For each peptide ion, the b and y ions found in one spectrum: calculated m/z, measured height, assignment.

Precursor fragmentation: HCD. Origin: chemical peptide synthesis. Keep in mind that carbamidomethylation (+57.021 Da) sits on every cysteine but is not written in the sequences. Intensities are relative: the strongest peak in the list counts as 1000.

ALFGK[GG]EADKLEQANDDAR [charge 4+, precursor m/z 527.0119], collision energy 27
175.119; 50 <y1>
185.128; 660 <b2>
238.609; 10 <y4 2+>
246.156; 810 <y2>
295.630; 60 <y5 2+>
316.182; 20 <b5 2+>
331.149; 40 <y6 2+>
332.197; 70 <b3>
361.183; 300 <y3>
380.703; 20 <b6 2+>
389.218; 20 <b4>
395.178; 30 <y7 2+>
439.566; 10 <b11 3+>
476.210; 600 <y4>
482.253; 40 <b12 3+>
537.783; 30 <b9 2+>
572.943; 130 <y14 3+>
580.289; 60 <y10 2+>
590.253; 980 <y5>
591.950; 210 <y15 3+>
594.325; 70 <b10 2+>
637.802; 160 <y11 2+>
640.973; 1000 <y16 3+>
658.846; 180 <b11 2+>
661.290; 430 <y6>
673.321; 330 <y12 2+>
678.668; 80 <y17 3+>
722.875; 190 <b12 2+>
737.842; 330 <y13 2+>
758.394; 70 <b13 2+>
760.399; 60 <b6>
789.349; 140 <y7>
831.436; 30 <b7>
858.911; 60 <y14 2+>
887.422; 110 <y15 2+>
918.391; 110 <y8>
946.463; 30 <b8>
1031.475; 40 <y9>

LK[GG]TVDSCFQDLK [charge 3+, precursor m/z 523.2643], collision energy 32
147.113; 200 <y1>
260.197; 390 <y2>
325.679; 50 <y5 2+>
336.190; 60 <b5 2+>
356.229; 160 <b2>
375.224; 220 <y3>
379.706; 80 <b6 2+>
405.694; 70 <y6 2+>
449.210; 20 <y7 2+>
457.277; 160 <b3>
503.282; 350 <y4>
556.345; 130 <b4>
650.351; 1000 <y5>
671.372; 240 <b5>
758.404; 130 <b6>
810.381; 230 <y6>
897.413; 140 <y7>
918.435; 90 <b7>
1012.440; 90 <y8>

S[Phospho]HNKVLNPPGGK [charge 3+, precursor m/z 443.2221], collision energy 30
147.113; 70 <y1>
204.134; 40 <y2>
228.134; 320 <y5 2+>
261.156; 100 <y3>
285.156; 10 <y6 2+>
305.065; 20 <b2>
358.208; 390 <y4>
419.107; 20 <b3>
455.261; 1000 <y5>
485.729; 20 <b8 2+>
512.301; 30 <y10 2+>
547.202; 30 <b4>
569.304; 200 <y6>
646.271; 50 <b5>
682.388; 80 <y7>
759.355; 50 <b6>
781.457; 20 <y8>
873.398; 20 <b7>

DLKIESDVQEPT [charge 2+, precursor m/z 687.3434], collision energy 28
120.066; 60 <y1>
217.118; 1000 <y2>
229.118; 10 <b2>
346.161; 60 <y3>
357.213; 20 <b3>
470.297; 50 <b4>
573.288; 20 <y5>
579.288; 30 <b10 2+>
599.340; 90 <b5>
801.399; 110 <b7>
900.467; 100 <b8>
1028.526; 80 <b9>
1157.568; 300 <b10>

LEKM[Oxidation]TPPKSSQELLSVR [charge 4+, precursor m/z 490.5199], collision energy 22
175.119; 20 <y1>
237.655; 90 <y4 2+>
243.134; 20 <b2>
274.187; 40 <y2>
294.197; 50 <y5 2+>
310.160; 10 <b5 2+>
361.219; 540 <y3>
415.217; 50 <b11 3+>
458.231; 220 <b12 3+>
474.303; 900 <y4>
495.925; 50 <b13 3+>
533.620; 10 <b14 3+>
558.292; 20 <b10 2+>
587.388; 170 <y5>
619.312; 50 <b5>
622.321; 230 <b11 2+>
670.880; 20 <y12 2+>
686.842; 1000 <b12 2+>
716.430; 50 <y6>
743.385; 290 <b13 2+>

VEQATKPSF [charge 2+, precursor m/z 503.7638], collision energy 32
166.086; 240 <y1>
229.118; 650 <b2>
253.118; 130 <y2>
350.171; 1000 <y3>
357.177; 140 <b3>
389.708; 40 <y7 2+>
478.266; 350 <y4>
579.314; 310 <y5>
650.351; 540 <y6>
778.409; 320 <y7>
907.452; 120 <y8>

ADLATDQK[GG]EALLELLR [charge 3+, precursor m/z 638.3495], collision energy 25
175.119; 110 <y1>
187.071; 180 <b2>
288.203; 120 <y2>
300.155; 450 <b3>
322.211; 110 <y5 2+>
371.193; 190 <b4>
378.753; 70 <y6 2+>
401.287; 240 <y3>
472.240; 90 <b5>
479.235; 50 <b8 2+>
530.330; 680 <y4>
543.757; 130 <b9 2+>
579.275; 180 <b10 2+>
587.267; 70 <b6>
599.861; 110 <y9 2+>
635.817; 210 <b11 2+>
643.414; 1000 <y5>
663.891; 90 <y10 2+>
721.404; 170 <y11 2+>
756.498; 410 <y6>
756.881; 70 <b13 2+>
771.928; 780 <y12 2+>
807.446; 820 <y13 2+>
827.535; 290 <y7>
863.989; 460 <y14 2+>
921.502; 150 <y15 2+>
956.578; 220 <y8>
1086.506; 70 <b9>
1157.543; 200 <b10>
1270.627; 90 <b11>

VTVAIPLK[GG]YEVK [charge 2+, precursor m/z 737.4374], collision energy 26
147.113; 30 <y1>
201.123; 50 <b2>
246.181; 10 <y2>
300.192; 30 <b3>
371.229; 270 <b4>
484.313; 110 <b5>
495.785; 70 <y7 2+>
538.287; 20 <y4>
552.327; 30 <y8 2+>
637.379; 50 <y10 2+>
780.425; 20 <y5>
893.509; 10 <y6>
990.562; 1000 <y7>
1103.646; 120 <y8>
1174.683; 110 <y9>
1273.751; 40 <y10>

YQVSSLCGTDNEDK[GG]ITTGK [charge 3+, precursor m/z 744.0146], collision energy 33
147.113; 80 <y1>
204.134; 250 <y2>
260.160; 10 <y5 2+>
292.129; 1000 <b2>
305.182; 350 <y3>
391.198; 110 <b3>
406.230; 580 <y4>
478.230; 20 <b4>
503.264; 10 <y8 2+>
519.314; 200 <y5>
565.262; 20 <b5>
678.346; 20 <b6>
696.834; 30 <y12 2+>
761.452; 130 <y6>
776.849; 150 <y13 2+>
833.391; 40 <y14 2+>
876.479; 170 <y7>
876.907; 30 <y15 2+>
920.423; 50 <y16 2+>
969.957; 20 <y17 2+>
1005.521; 110 <y8>
1119.564; 130 <y9>
1234.591; 150 <y10>
1335.639; 70 <y11>
1392.660; 220 <y12>
1552.691; 80 <y13>

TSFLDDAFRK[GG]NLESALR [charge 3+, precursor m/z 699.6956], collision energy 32
175.119; 80 <y1>
189.087; 150 <b2>
288.203; 10 <y2>
336.155; 80 <b3>
446.272; 80 <y4>
522.793; 20 <y8 2+>
564.266; 10 <b5>
575.315; 90 <y5>
600.844; 40 <y9 2+>
674.378; 90 <y10 2+>
688.399; 50 <y6>
709.897; 300 <y11 2+>
767.410; 390 <y12 2+>
802.442; 40 <y7>
824.924; 1000 <y13 2+>
826.407; 40 <b13 2+>
881.466; 790 <y14 2+>
955.000; 570 <y15 2+>
998.516; 180 <y16 2+>
1044.580; 40 <y8>